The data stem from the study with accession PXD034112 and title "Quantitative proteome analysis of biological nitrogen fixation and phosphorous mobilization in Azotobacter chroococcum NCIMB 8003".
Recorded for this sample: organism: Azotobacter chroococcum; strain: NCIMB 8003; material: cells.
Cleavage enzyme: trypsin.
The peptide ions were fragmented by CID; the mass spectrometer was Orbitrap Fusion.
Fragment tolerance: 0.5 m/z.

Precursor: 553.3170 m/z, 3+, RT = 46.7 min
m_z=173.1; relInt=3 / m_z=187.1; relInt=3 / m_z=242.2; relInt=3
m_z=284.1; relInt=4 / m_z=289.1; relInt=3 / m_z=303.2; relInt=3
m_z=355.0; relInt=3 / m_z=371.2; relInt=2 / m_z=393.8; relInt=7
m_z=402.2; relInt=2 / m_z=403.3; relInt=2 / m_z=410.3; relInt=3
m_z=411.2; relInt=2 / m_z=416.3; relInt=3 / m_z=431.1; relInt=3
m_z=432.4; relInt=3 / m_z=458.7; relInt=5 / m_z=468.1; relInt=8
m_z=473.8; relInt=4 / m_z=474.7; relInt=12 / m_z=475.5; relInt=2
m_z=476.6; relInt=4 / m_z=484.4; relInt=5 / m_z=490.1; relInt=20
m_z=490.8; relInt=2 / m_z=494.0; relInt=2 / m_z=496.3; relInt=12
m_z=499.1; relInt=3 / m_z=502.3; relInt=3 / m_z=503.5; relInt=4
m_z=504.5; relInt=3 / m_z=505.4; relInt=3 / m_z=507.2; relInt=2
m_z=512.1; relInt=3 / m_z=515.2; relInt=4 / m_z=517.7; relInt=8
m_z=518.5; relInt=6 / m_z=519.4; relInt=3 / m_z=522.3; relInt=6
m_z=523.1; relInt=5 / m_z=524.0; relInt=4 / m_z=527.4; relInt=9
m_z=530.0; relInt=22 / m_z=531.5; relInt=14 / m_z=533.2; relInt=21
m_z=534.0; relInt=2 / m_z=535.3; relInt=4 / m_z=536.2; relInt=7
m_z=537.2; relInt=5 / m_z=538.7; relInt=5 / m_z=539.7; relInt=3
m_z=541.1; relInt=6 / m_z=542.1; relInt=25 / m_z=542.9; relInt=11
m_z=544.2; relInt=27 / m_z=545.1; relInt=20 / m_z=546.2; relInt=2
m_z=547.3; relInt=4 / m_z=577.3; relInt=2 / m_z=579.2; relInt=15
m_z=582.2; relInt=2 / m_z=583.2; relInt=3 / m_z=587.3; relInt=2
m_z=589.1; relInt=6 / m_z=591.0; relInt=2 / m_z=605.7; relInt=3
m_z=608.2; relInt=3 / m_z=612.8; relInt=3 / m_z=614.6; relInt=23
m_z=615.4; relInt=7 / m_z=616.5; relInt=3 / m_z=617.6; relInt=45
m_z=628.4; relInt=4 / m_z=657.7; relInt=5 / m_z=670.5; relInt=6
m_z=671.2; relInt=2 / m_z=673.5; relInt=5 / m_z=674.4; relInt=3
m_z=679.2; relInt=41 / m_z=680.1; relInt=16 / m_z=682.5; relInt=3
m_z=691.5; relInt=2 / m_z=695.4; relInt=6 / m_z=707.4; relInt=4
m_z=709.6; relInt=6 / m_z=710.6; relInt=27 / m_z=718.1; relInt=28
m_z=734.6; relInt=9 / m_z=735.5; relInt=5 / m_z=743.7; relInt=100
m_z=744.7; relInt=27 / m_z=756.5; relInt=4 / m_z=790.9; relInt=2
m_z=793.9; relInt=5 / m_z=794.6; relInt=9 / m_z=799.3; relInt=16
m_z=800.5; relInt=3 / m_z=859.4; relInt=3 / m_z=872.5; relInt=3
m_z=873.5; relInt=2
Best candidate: ATEEAIKELQERLK (99%)
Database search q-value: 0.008; Neutral mass: 1656.929 Da
Ions assigned: b_2+ at 173.1; y_3+ at 416.3; b_4+ at 431.1; y_12+++ at 496.3; b_5+ at 502.3; y_4-H2O+ at 527.4; y_13+++ at 530.0; y_9++ at 579.2; y_10++ at 614.6; y_5+ at 673.5; y_11++ at 679.2; y_12-H2O++ at 734.6; y_12++ at 743.7; b_8+ at 872.5